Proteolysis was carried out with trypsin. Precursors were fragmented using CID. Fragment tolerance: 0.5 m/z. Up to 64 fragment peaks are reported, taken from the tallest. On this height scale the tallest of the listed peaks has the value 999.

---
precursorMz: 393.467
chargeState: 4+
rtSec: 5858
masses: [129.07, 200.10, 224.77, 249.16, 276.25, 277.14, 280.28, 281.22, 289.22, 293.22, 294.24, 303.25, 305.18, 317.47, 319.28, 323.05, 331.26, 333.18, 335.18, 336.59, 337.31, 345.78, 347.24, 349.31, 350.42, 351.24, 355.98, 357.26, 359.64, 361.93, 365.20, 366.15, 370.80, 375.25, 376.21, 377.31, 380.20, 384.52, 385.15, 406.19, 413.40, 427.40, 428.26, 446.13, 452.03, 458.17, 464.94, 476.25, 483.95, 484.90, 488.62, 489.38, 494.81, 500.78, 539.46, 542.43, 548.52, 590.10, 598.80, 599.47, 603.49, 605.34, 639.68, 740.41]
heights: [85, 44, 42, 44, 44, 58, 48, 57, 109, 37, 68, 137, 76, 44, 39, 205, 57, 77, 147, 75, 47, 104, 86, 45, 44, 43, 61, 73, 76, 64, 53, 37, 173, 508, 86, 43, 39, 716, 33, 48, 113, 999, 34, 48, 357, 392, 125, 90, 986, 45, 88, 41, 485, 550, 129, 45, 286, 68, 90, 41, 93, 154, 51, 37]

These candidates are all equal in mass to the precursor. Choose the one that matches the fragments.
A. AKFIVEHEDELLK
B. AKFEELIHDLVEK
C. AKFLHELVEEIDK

B, which is AKFEELIHDLVEK.

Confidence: 99%
Peaks accounted for: 129.07: y1-H2O, 200.10: b2, 276.25: y2, 303.25: b5(2+), 319.28: a3, 323.05: y8(3+), 347.24: b3, 357.26: y3-H2O, 370.80: y6(2+), 375.25: y3, 376.21: y3 isotope, 427.40: y7(2+), 458.17: y11(3+), 476.25: b4, 483.95: y8(2+), 500.78: y12(3+), 539.46: y9-H2O(2+), 542.43: b9(2+), 548.52: y9(2+), 598.80: b10(2+), 603.49: y5, 605.34: b5, 740.41: y6